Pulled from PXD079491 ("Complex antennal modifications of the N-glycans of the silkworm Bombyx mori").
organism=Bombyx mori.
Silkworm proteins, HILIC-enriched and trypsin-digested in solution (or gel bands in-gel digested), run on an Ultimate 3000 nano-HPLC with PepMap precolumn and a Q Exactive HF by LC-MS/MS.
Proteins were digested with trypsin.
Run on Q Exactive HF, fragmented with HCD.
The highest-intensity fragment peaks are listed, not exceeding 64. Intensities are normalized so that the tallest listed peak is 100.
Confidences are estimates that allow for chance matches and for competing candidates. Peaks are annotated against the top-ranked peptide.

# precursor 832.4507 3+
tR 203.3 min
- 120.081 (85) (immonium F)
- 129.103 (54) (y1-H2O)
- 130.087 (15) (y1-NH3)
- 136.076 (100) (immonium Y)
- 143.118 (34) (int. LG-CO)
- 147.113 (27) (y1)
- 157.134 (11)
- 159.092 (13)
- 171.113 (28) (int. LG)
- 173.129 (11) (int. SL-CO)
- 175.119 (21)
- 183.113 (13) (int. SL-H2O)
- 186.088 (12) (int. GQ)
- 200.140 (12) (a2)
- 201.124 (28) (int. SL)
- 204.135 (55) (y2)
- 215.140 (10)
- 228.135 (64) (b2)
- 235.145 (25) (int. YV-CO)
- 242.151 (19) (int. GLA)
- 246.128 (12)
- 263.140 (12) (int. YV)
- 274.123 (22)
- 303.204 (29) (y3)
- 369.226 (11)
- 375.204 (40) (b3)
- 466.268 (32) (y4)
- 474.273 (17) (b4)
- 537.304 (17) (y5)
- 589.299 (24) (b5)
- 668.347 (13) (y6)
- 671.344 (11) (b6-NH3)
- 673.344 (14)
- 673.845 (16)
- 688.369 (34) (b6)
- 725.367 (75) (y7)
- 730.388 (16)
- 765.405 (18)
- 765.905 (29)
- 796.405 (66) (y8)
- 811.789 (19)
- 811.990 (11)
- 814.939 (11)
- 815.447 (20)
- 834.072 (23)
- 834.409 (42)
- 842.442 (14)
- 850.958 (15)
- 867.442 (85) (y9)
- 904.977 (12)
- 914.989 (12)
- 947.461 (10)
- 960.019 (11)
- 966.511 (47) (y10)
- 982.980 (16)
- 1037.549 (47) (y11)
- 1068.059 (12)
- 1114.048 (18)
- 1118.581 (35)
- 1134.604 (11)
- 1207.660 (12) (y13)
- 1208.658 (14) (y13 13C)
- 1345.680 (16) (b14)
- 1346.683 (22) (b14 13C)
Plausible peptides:
* LNFVDVGTGSLGQGLAVAAGMAYVGK (confident, 99%)
PTMs: none | Calculated monoisotopic mass: 2494.2890 Da | Cleavages seen: 18 of 25 | Protein: transketolase (692848, Q2F645) | Position in protein: 112-137 | Protein's organism: Bombyx mori